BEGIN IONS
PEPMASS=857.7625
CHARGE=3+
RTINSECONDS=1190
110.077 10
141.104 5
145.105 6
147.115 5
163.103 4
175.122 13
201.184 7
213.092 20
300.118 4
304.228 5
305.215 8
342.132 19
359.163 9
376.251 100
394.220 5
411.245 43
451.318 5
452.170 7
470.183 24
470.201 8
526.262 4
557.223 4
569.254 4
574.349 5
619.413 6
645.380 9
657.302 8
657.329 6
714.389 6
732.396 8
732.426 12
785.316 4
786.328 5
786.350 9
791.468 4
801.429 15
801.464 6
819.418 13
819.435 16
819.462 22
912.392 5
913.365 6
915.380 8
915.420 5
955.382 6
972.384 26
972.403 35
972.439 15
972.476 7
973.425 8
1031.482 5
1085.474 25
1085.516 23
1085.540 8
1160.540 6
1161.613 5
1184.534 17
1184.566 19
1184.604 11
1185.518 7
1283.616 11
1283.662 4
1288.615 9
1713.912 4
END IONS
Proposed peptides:
- [+304.2054]-APTASSPDEQVVIGEEMDHVR - 99%
Monoisotopic mass: 2570.2589 Da
Intensity explained: 47%
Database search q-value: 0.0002
Observed mass: 2570.266 Da
Order taken from the database: P2-T3, P7-Q10, G14-E15, M17-D18, H19-V20
Fragment matches: b1 (376.251), y3 (411.245), y8 (972.403), y9 (1085.516), b6 (819.462), y10 (1184.566), b6-H2O (801.429), y1 (175.122), b5 (732.426), y6 (786.350), b4 (645.380), b10 (1288.615), cleaved tag (305.215), y5 (657.302), y8-NH3 (955.382), y3-NH3 (394.220), b3 (574.349), y11 (1283.662), internal PDEQV (569.254), internal SPD (300.118)

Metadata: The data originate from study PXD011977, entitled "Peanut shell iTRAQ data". The sample was prepared from Arachis hypogaea. Sample details: run type: fraction series; material: shell; extract: high-pH reversed-phase peptide fraction; itraq channels: mixed treatment conditions. Peptides were generated by digestion with trypsin. Analysis was carried out on TripleTOF 5600.